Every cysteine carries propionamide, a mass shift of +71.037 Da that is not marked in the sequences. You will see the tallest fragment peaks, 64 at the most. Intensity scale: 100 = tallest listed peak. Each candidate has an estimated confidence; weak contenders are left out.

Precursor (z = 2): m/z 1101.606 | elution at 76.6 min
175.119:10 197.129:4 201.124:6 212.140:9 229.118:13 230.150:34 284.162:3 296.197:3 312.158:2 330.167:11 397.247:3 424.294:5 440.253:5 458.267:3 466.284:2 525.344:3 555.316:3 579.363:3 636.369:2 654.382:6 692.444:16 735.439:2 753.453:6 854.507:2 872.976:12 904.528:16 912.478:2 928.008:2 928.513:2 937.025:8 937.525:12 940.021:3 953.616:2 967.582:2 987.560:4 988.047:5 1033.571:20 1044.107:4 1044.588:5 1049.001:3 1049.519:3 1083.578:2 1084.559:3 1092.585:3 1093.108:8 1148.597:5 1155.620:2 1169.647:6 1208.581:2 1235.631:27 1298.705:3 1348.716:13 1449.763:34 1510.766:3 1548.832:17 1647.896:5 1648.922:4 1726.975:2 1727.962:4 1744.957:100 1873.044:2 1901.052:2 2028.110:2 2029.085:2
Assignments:
175.119,y1
197.129,int(PV)
201.124,a2
212.140,int(TK-H2O)
229.118,b2
230.150,int(TK)
296.197,int(PVV)
312.158,b3-H2O
330.167,b3
397.247,int(PVVT)
424.294,int(KPVV)
440.253,b4-H2O
458.267,b4
466.284,y3
555.316,b5
579.363,y4
636.369,b6-H2O
654.382,b6
692.444,y5
735.439,b7-H2O
753.453,b7
854.507,b8
872.976,y15²⁺
904.528,y7
928.513,y16-NH3²⁺
937.025,y16²⁺
937.525,y16²⁺ M+1
967.582,b9
987.560,y17²⁺
1033.571,y8
1044.107,y18²⁺
1093.108,prec-NH3²⁺
1148.597,y9
1169.647,b11
1235.631,y10
1298.705,b12
1348.716,y11
1449.763,y12
1510.766,b14
1548.832,y13
1647.896,y14
1744.957,y15
1873.044,y16
2028.110,b18
Plausible peptides:
- DLTKPVVTISDEPDILYKR (99%)
Modified residues: none
Calculated mass: 2201.1943 Da
Explained intensity: 89%
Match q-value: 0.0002
Observed mass: 2201.197 Da

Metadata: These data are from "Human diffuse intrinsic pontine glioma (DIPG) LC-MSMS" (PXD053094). Sample origin: Homo sapiens. Sample details: material: anti-Flag immunoprecipitate from whole-cell lysate; extract: Flag affinity pull-down, SDS-PAGE gel bands. Protease used: trypsin. Fragmentation was carried out by HCD, with Q Exactive HF as the instrument.